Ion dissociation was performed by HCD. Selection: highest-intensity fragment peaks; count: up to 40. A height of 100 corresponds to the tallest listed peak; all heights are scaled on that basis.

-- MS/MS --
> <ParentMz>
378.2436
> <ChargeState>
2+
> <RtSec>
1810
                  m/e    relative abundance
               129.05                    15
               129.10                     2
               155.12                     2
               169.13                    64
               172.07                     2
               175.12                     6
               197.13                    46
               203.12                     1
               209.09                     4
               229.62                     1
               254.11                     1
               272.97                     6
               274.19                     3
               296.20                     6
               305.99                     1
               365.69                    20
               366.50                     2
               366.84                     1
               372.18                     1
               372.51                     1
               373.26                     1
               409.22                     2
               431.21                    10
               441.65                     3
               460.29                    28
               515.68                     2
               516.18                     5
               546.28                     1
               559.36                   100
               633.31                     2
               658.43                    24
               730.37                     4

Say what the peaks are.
{"a2": 169.13, "y1": 175.12, "b2": 197.13, "y2": 274.19, "b3": 296.20, "y3": 373.26, "y4": 460.29, "y5": 559.36, "y6": 658.43}

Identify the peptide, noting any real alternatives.
PVVSVVR (confident, 99%)

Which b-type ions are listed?
b2 and b3.

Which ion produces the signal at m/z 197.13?
The ion observed at m/z 197.13 is b2. It represents the first 2 residues (PV), charge 1+.